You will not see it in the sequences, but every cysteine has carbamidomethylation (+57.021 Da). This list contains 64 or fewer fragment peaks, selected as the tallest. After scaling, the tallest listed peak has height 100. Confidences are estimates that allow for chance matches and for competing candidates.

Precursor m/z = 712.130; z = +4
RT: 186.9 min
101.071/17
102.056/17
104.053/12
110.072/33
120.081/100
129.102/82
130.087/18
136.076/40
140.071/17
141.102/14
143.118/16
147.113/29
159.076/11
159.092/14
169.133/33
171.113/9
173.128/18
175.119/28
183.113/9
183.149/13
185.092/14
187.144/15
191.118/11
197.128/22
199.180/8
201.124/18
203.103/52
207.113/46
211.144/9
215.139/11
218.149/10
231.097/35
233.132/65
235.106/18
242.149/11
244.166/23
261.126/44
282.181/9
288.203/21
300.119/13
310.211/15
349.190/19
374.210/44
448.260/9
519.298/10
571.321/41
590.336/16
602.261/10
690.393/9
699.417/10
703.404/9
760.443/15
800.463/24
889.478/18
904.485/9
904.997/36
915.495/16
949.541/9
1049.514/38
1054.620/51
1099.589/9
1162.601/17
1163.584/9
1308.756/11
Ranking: {"TESFASDPILYRPVAVALDTKGPEIR": 0.90}
Formula: C128H205N33O40; Calculated monoisotopic mass: 2844.5022 Da; Cleavages seen: 9 of 25; Protein's organism: Homo sapiens; Order taken from the database: T1-E2, S3-D7, P8-I9, L10-L18, G22-E24
Matched peaks:
175.12 → y1
288.20 → y2
571.32 → y5
699.42 → y6
800.46 → y7
915.50 → y8
949.54 → y17++
1054.62 → y19++
703.40 → y19+++
231.10 → b2
300.12 → b3-H2O
203.10 → a2
242.15 → int(AVA)
102.06 → imm(E)
120.08 → imm(F)
136.08 → imm(Y)

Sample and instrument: The sample was prepared from Homo sapiens. Sample conditions: material: peripheral blood mononuclear cells; treatment: inflammatory stimulation; extract: cytoplasmic protein fraction; method: Q Exactive, shotgun LC-MS/MS. Peptide fragmentation: HCD.